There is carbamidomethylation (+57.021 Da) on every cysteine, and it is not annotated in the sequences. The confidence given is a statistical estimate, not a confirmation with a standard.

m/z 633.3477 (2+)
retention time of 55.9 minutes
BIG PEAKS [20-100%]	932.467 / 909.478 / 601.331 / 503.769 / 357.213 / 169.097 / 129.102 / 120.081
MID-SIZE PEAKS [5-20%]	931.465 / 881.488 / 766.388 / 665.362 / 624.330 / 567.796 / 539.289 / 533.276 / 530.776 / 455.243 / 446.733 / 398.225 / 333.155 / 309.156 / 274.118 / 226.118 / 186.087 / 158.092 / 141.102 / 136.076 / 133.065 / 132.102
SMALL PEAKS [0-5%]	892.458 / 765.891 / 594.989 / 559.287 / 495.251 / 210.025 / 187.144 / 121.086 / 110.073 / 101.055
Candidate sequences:
1) TIRETPPNPAGL | 0.99
Chemical formula: C55H92N16O18
Theoretical neutral mass: 1264.6776 Da
Error: +2.6 ppm
Cleavages seen: 6 of 11
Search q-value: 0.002
Cleavage: one end was not made by the enzyme
Order taken from the database: T1-T5
Ions assigned: 132.102 [y1] | 141.102 [int. PA-CO] | 169.097 [int. PA] | 187.144 [a2] | 226.118 [int. PAG] | 309.156 [int. PPN] | 357.213 [y4] | 398.225 [b7^2+] | 446.733 [b8-NH3^2+] | 455.243 [b8^2+] | 495.251 [b9-NH3^2+] | 503.769 [b9^2+] | 530.776 [b10-NH3^2+] | 539.289 [b10^2+] | 559.287 [b11-NH3^2+] | 567.796 [b11^2+] | 601.331 [b5] | 665.362 [y7] | 881.488 [a8] | 892.458 [b8-NH3] | 909.478 [b8]

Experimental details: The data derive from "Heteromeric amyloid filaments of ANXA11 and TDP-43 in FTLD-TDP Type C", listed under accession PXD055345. The sample material stems from Homo sapiens. Conditions of this sample: material: prefrontal cortex, sarkosyl-insoluble filament extract; clinical group: FTLD-TDP type C; extract: sarkosyl-insoluble, chymotrypsin digest; fraction: 2. Protein digestion was performed with chymotrypsin. Fragmentation by HCD; spectra measured on Q Exactive Plus.